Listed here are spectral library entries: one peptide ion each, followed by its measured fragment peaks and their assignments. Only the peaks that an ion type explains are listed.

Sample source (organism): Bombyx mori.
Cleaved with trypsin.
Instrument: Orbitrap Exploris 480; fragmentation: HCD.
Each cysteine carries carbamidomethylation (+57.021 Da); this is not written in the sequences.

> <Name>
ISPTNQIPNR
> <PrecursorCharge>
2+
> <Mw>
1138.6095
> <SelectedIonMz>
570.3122
n | mz | Abundance [%] | annotation
1 | 157.0974 | 6 | internal-SP-CO
2 | 167.0819 | 2 | internal-SP-H2O
3 | 171.1132 | 25 | internal-PT-CO
4 | 173.1288 | 30 | a2
5 | 175.1193 | 16 | y1
6 | 181.0978 | 6 | internal-PT-H2O
7 | 183.1128 | 2 | b2-H2O
8 | 185.0919 | 5 | internal-SP
9 | 199.1081 | 22 | internal-PT
10 | 201.1238 | 17 | b2
11 | 216.0981 | 3 | internal-TN
12 | 243.1082 | 5 | internal-NQ
13 | 272.1358 | 3 | y2-NH3
14 | 289.1616 | 3 | y2
15 | 295.1415 | 7 | internal-PTN-H2O
16 | 313.1523 | 7 | internal-PTN
17 | 344.1559 | 3 | internal-TNQ
18 | 368.2052 | 2 | y3-H2O
19 | 369.1883 | 12 | y3-NH3
20 | 386.2155 | 100 | y3
21 | 412.7200 | 2 | y7-H2O++
22 | 413.2164 | 5 | y7-NH3++
23 | 441.2106 | 22 | internal-PTNQ
24 | 461.2489 | 4 | y8-H2O++
25 | 461.7429 | 16 | y8-NH3++
26 | 470.2550 | 89 | y8++
27 | 499.3005 | 33 | y4
28 | 504.7674 | 3 | y9-H2O++
29 | 505.2612 | 6 | y9-NH3++
30 | 513.7711 | 10 | y9++
31 | 554.2947 | 11 | internal-PTNQI
32 | 610.3315 | 3 | y5-NH3
33 | 624.2997 | 3 | b6-NH3
34 | 627.3600 | 26 | y5
35 | 641.3260 | 5 | b6
36 | 724.3782 | 6 | y6-NH3
37 | 741.4016 | 72 | y6
38 | 824.4340 | 5 | y7-H2O
39 | 825.4279 | 8 | y7-NH3
40 | 842.4503 | 72 | y7
41 | 921.4893 | 4 | y8-H2O
42 | 922.4781 | 5 | y8-NH3
43 | 939.5026 | 77 | y8
44 | 1026.5349 | 14 | y9
//
Probability correct: 99%